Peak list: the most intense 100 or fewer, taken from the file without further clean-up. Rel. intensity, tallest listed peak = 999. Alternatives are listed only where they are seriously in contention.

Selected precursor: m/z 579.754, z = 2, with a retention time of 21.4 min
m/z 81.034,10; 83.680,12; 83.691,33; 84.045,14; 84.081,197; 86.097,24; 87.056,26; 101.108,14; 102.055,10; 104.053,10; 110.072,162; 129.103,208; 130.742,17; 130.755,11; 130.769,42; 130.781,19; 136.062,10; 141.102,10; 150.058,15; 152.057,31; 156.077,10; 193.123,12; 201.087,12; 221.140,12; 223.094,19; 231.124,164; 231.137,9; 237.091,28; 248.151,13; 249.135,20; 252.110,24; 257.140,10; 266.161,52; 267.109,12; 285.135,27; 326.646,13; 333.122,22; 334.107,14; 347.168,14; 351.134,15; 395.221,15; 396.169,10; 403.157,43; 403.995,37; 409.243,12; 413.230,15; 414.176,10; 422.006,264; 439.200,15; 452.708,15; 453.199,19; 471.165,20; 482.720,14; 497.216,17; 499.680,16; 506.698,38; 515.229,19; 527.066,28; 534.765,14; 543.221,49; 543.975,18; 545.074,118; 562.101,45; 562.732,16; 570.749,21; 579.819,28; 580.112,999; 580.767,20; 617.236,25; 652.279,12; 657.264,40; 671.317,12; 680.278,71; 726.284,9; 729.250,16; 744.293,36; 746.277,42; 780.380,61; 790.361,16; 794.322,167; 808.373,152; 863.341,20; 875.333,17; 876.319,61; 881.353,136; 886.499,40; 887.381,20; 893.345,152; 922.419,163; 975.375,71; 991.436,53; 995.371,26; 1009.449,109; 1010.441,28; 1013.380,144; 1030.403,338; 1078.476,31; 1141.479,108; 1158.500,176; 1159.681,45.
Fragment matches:
ion	m/z
y1 +M	150.058
y2 +S	237.091
y3 +N	351.134
y5 +EH	617.236
y6 +E	746.277
y7 +F	893.345
y8 +H	1030.403
b2 +KH	266.161
b3 +F	413.230
b5 +EE	671.317
b6 +H	808.373
b7 +N	922.419
b8 +S	1009.449
y3-H2O	333.122
y3-NH3	334.107
y4-NH3	471.165
y6-NH3	729.250
y7-H2O	875.333
y7-NH3	876.319
y8-NH3	1013.380
y8-H2O 2+	506.698
b2-H2O	248.151
b2-NH3	249.135
b3-H2O	395.221
b6-H2O	790.361
b7-H2O 2+	452.708
b7-NH3 2+	453.199
b8-H2O	991.436
a1	101.108
a6	780.380
precursor-H2O 2+	570.749
precursor	1158.500
HFE-H2O internal	396.169
HFE internal	414.176
HFEE internal	543.221
imm. E-H2O	84.045
imm. K-NH3	84.081
imm. N	87.056
imm. E	102.055
imm. M	104.053
imm. H	110.072
Leading candidate: KHFEEHNSM (almost certain, 99%)
Mods: none | Calculated monoisotopic mass: 1157.4924 Da | Cleavages seen: 8 of 8 | Neutral mass: 1157.493 Da

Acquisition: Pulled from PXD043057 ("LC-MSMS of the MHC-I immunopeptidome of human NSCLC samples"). This sample is of Homo sapiens origin. Recorded for this sample: material: lung tumor tissue; clinical group: non-small cell lung carcinoma; extract: MHC class I immunoprecipitation (W6/32), eluted peptides. No protease step here; the peptides were measured undigested. Run on orbitrap.